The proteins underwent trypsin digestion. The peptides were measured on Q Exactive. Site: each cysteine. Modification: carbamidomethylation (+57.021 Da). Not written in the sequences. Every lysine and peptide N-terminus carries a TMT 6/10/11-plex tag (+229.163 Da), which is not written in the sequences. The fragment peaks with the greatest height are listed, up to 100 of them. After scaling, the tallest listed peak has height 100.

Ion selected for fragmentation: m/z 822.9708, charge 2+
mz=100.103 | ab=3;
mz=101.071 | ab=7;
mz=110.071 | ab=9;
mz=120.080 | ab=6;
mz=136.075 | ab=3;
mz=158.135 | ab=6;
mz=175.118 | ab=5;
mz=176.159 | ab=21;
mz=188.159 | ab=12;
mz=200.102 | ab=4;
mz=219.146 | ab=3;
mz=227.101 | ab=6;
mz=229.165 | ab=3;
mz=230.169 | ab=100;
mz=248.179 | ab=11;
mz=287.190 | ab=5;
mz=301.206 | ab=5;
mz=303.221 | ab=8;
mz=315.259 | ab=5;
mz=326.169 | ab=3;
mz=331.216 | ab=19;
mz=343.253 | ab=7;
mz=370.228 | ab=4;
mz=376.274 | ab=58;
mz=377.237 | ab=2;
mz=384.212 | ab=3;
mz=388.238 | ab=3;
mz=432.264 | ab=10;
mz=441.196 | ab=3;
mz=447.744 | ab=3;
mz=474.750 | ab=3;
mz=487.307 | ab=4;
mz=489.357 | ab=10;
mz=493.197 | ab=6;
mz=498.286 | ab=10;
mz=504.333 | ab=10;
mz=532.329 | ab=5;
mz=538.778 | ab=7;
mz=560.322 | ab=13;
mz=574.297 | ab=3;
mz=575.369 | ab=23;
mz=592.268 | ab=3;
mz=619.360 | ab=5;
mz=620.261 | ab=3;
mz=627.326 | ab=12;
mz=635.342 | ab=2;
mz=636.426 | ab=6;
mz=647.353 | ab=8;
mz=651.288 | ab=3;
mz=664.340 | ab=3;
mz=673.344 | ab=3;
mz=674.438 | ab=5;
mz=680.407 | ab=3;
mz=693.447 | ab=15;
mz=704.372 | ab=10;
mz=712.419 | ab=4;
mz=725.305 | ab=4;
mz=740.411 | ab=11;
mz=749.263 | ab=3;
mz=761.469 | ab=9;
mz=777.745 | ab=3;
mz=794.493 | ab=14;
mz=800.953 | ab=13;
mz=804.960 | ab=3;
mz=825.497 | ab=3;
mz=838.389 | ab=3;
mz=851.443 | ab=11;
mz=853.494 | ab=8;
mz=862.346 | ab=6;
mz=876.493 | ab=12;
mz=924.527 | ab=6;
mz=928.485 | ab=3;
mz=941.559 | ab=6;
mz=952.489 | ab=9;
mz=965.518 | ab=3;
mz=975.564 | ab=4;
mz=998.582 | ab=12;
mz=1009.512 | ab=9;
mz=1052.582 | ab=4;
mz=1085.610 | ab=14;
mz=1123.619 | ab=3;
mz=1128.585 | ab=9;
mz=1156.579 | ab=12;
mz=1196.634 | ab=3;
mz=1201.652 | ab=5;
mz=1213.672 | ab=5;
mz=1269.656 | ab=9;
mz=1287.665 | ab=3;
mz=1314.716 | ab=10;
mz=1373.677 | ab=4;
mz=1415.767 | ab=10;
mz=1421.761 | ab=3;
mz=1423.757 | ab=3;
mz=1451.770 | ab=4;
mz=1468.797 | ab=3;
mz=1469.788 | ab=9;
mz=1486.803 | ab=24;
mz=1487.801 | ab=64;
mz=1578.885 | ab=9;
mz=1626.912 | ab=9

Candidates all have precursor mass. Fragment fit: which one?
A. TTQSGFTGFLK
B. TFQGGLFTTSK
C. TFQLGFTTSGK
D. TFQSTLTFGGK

A, namely TTQSGFTGFLK.

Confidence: confident
Fragment ions:
y1	376.27
y2	489.36
y3	636.43
y4	693.45
y5	794.49
y6	941.56
y7	998.58
y8	1085.61
y9	1213.67
y10	1314.72
b1	331.22
b2	432.26
b3	560.32
b4	647.35
b5	704.37
b6	851.44
b7	952.49
b8	1009.51
b9	1156.58
b10	1269.66
y6-NH3	924.53
y9-NH3	1196.63
a1	303.22
a3	532.33
a4	619.36
a9	1128.59
imm. Q	101.07
imm. F	120.08
tag ion	230.17